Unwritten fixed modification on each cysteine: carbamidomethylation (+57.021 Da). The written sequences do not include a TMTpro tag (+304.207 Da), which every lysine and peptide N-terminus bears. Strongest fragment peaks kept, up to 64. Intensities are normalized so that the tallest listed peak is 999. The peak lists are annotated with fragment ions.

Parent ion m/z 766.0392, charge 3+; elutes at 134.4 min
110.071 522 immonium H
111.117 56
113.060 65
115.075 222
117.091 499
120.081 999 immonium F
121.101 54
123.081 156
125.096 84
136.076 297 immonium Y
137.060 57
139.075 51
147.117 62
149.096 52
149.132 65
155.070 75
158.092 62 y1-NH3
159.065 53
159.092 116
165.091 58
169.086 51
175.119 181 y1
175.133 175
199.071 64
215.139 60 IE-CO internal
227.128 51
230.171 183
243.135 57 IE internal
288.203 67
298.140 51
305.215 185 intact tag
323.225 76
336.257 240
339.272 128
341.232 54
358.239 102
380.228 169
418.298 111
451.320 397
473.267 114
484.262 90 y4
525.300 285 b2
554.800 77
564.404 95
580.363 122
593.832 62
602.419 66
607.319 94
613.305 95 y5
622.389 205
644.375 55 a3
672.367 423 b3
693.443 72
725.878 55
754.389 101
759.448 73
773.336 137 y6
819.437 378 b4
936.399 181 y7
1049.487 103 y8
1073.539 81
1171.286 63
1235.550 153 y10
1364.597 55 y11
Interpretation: GYFFIEGELYCETHAR, probability 99%
PTMs: only the fixed ones
Mass error: +0.1 ppm
Intensity explained: 47%
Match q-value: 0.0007
From protein: PDZ and LIM domain protein 3 (PDLIM3, Q53GG5)
Protein positions: 331-346
Organism: Homo sapiens
Precursor neutral mass: 2295.096 Da

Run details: The sample was sourced from Homo sapiens. Proteins were cut into peptides with trypsin. Acquired on Orbitrap Exploris 480 with HCD.